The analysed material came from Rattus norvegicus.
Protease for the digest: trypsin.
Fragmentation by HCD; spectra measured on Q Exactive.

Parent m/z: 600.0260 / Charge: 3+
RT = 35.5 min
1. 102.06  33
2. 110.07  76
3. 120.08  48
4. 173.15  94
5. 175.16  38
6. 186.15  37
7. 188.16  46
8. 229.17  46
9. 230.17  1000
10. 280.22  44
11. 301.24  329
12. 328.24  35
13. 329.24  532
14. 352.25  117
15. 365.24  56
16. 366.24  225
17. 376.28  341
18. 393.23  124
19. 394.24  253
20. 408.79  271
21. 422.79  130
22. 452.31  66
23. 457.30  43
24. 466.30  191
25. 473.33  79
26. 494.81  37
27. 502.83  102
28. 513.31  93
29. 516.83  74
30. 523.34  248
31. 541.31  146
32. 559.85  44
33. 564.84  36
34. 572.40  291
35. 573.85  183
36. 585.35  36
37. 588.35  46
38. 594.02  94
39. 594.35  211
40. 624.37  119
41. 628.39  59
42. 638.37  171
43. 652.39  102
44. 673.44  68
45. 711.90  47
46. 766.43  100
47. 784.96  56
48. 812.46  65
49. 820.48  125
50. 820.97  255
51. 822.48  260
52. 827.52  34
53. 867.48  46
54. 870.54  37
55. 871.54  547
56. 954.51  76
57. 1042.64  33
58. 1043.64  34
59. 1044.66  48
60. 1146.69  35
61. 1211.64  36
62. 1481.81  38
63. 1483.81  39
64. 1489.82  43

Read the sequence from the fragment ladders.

Neutral precursor mass: 1797.056 Da, from m/z 600.0260 at charge 3+.

y series (read from the C-terminus; start 19.018, water plus a proton):
y1 376.28: +357.26 = K(+229.16)
y2 523.34: +147.06 = F
y3 652.39: +129.05 = E
y4 766.43: +114.04 = N
y5 867.48: +101.05 = T
y6 954.51: +87.03 = S
y 1211.64: +257.13 = perhaps A + W, or R + T (order unknown)
The whole peptide (MH+) lies 586.42 above the last y ion, matching K(+229.16) with the terminal +229.16

Result: [+229.1629]-K[+229.1629](257.13 Da)STNEFK[+229.1629], incomplete where a mass is shown.

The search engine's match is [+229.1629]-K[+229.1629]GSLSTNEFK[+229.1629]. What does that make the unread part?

257.13 Da is GSL, whose residues add up to 257.138.
Total: 1797.060 Da calculated, 1797.056 Da from the precursor.

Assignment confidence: secure, 99%
Explained peaks:
- 102.06: imm(E)
- 120.08: imm(F)
- 230.17: intact tag
- 366.24: b3^2
- 376.28: y1
- 422.79: b4^2
- 457.30: b5-H2O^2
- 466.30: b5^2
- 516.83: b6^2
- 523.34: y2
- 564.84: b7-H2O^2
- 573.85: b7^2
- 594.02: parent-H2O^3
- 594.35: parent-NH3^3
- 638.37: b8^2
- 652.39: y3
- 711.90: b9^2
- 766.43: y4
- 867.48: y5
- 954.51: y6
- 1146.69: b7
- 1211.64: y9